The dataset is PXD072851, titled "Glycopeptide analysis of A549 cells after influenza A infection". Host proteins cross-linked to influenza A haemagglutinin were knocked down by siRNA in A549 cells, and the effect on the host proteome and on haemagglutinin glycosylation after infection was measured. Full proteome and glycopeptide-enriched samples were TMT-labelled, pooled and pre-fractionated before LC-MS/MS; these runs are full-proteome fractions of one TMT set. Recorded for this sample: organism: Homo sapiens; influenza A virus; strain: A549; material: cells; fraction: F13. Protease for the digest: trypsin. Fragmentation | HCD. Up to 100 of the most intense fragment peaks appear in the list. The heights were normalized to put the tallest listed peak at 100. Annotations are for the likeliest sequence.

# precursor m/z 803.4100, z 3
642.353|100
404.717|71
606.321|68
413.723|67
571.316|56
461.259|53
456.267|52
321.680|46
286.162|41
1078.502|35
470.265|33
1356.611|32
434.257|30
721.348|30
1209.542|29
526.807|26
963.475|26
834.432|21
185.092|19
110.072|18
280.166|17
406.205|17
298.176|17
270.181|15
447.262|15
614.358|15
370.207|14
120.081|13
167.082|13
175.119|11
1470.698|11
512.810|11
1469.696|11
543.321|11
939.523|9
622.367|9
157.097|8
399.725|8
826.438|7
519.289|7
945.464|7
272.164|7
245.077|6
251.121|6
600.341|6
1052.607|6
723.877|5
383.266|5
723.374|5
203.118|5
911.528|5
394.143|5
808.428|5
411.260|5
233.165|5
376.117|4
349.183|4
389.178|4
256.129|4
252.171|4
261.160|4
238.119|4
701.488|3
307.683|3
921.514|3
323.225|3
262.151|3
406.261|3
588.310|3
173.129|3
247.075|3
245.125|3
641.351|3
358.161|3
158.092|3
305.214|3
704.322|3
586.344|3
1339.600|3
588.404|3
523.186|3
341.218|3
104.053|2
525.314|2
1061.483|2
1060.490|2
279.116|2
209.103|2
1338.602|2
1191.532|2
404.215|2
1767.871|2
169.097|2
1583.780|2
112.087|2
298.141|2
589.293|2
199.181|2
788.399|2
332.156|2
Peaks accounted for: [(175.12, "y1"), (262.15, "y2"), (349.18, "y3"), (406.21, "y4"), (519.29, "y5"), (606.32, "y6"), (721.35, "y7"), (834.43, "y8"), (963.48, "y9"), (1078.50, "y10"), (1209.54, "y11"), (1356.61, "y12"), (1469.70, "y13"), (434.26, "b1"), (571.32, "b2"), (286.16, "b2^2"), (642.35, "b3"), (321.68, "b3^2"), (370.21, "b4^2"), (826.44, "b5"), (413.72, "b5^2"), (939.52, "b6"), (470.27, "b6^2"), (1052.61, "b7"), (526.81, "b7^2"), (600.34, "b8^2"), (723.37, "b10^2"), (945.46, "b14^2"), (158.09, "y1-NH3"), (245.13, "y2-NH3"), (332.16, "y3-NH3"), (389.18, "y4-NH3"), (588.31, "y6-H2O"), (589.29, "y6-NH3"), (704.32, "y7-NH3"), (1060.49, "y10-H2O"), (1061.48, "y10-NH3"), (1191.53, "y11-H2O"), (1338.60, "y12-H2O"), (808.43, "b5-H2O"), (404.72, "b5-H2O^2"), (921.51, "b6-H2O"), (461.26, "b6-H2O^2"), (406.26, "a1"), (543.32, "a2"), (614.36, "a3"), (911.53, "a6"), (157.10, "int PS-CO"), (167.08, "int PS-H2O"), (169.10, "int AP"), (185.09, "int PS"), (209.10, "int HA"), (233.17, "int IF-CO"), (238.12, "int APS-H2O"), (245.08, "int DE"), (247.08, "int MD"), (251.12, "int FM-CO"), (256.13, "int APS"), (261.16, "int IF"), (279.12, "int FM"), (280.17, "int PSI-H2O"), (298.18, "int PSI"), (358.16, "int DEI"), (376.12, "int MDE"), (394.14, "int FMD"), (411.26, "int PSII"), (523.19, "int FMDE"), (104.05, "imm(M)"), (110.07, "imm(H)"), (112.09, "imm(R-NH3)"), (120.08, "imm(F)"), (305.21, "tag ion"), (723.88, "b10^2 M+1"), (1339.60, "y12-H2O M+1"), (1470.70, "y13 M+1")]
Candidate: [TMTpro]-EHAPSIIFMDEIDSIGSSR - 99%
Modified residues: a TMTpro tag on the N-terminus
Formula: C98[13C]7H167N25[15N]2O35S
Mass error: +2.8 ppm
Matched intensity: 87%
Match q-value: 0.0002
Protein: 26S proteasome regulatory subunit 8 (PSMC5, P62195)
Residues: 240-258
Measured neutral mass: 2407.208 Da
Order not fixed by the main ion series: none